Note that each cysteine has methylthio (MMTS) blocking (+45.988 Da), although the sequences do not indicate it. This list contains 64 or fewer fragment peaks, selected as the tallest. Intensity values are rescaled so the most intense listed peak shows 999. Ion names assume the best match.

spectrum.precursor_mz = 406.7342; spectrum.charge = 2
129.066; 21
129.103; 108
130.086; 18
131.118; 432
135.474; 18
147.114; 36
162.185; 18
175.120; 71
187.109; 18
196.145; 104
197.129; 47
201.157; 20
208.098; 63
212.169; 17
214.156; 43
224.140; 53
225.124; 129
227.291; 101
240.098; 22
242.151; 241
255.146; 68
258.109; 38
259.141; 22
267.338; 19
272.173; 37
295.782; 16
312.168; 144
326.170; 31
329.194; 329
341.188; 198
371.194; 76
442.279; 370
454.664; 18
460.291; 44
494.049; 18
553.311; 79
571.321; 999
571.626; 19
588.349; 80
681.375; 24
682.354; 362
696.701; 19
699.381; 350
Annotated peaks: 175.120 = y1, 272.173 = y2, 329.194 = y3, 442.279 = y4, 571.321 = y5, 699.381 = y6, 242.151 = b2, 371.194 = b3, 255.146 = y2-NH3, 312.168 = y3-NH3, 553.311 = y5-H2O, 681.375 = y6-H2O, 682.354 = y6-NH3, 341.188 = y6-H2O^2, 224.140 = b2-H2O, 225.124 = b2-NH3, 214.156 = a2, 240.098 = internal-QE-H2O, 258.109 = internal-QE
Call: LQEIGPR
Assignment confidence: 0.99
Chemical formula: C35H61N11O11; Intensity explained: 74%; Bonds covered: 6 of 6; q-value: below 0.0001; Residues the ladder does not order: none

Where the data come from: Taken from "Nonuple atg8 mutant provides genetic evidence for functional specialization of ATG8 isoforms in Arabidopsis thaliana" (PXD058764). Sampled organism(s): Arabidopsis thaliana. The sample: strain: Col-0; material: seedlings, 7-day-old; extract: streptavidin pull-down of biotinylated proteins, on-bead trypsin digest. For digestion, trypsin was used. Tandem mass spectra were obtained on Orbitrap Exploris 480 by means of HCD fragmentation.